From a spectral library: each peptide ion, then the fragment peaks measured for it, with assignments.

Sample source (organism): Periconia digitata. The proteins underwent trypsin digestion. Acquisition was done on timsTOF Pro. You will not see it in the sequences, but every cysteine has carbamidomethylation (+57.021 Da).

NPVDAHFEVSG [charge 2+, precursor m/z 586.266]
269.349 / 6, 285.090 / 7, 295.140 / 9,
312.147 / 8, 376.180 / 8 "internal FEV", 384.163 / 17,
398.682 / 11, 418.168 / 7, 424.674 / 9,
426.198 / 8 "b4+", 438.175 / 12, 441.702 / 8,
446.690 / 9 "b8-H2O++", 447.191 / 17 "b8-NH3++", 455.702 / 34 "b8++",
456.203 / 53, 458.710 / 10, 463.164 / 12,
465.707 / 10, 467.206 / 12, 492.025 / 9,
496.722 / 13 "b9-NH3++", 497.227 / 20 "b5+", 511.232 / 7,
512.693 / 10, 517.221 / 11, 519.937 / 7,
522.724 / 17, 523.674 / 12, 526.255 / 8,
528.207 / 14, 534.751 / 13, 540.250 / 10 "b10-NH3++",
550.254 / 15, 563.685 / 33, 569.245 / 30,
572.256 / 9, 584.259 / 11, 600.246 / 9,
606.292 / 17 "a6+", 616.279 / 9 "b6-H2O+", 623.280 / 9,
625.316 / 14, 634.288 / 40 "b6+", 667.303 / 16,
671.306 / 9, 675.309 / 15 "y6+", 698.380 / 7,
699.300 / 53, 702.326 / 14, 705.297 / 13,
707.830 / 8, 709.279 / 9, 714.368 / 11,
741.300 / 9, 746.336 / 30 "y7+", 768.315 / 11,
770.347 / 12, 778.305 / 7, 781.346 / 31 "b7+",
796.347 / 40, 797.289 / 18, 798.376 / 32,
813.248 / 7, 813.451 / 7, 817.325 / 12,
818.236 / 10, 834.332 / 69, 843.369 / 20 "y8-H2O+",
851.382 / 23, 854.350 / 12, 855.222 / 9,
861.366 / 100 "y8+", 871.344 / 12, 876.345 / 72,
885.408 / 7, 886.404 / 17, 893.365 / 80 "b8-NH3+",
895.419 / 52, 905.415 / 7, 909.460 / 10,
910.398 / 77 "b8+", 912.297 / 7, 933.401 / 76,
960.430 / 14 "y9+", 961.433 / 37, 964.398 / 35,
970.478 / 34, 976.395 / 8, 981.468 / 39 "a9+",
984.324 / 8, 986.473 / 10, 992.455 / 36 "b9-NH3+",
1009.466 / 82 "b9+", 1057.479 / 85 "y10+", 1061.464 / 29,
1078.489 / 37 "b10-H2O+", 1096.504 / 81 "b10+", 1154.496 / 23,
1599.748 / 7
Certainty: near certain, 99%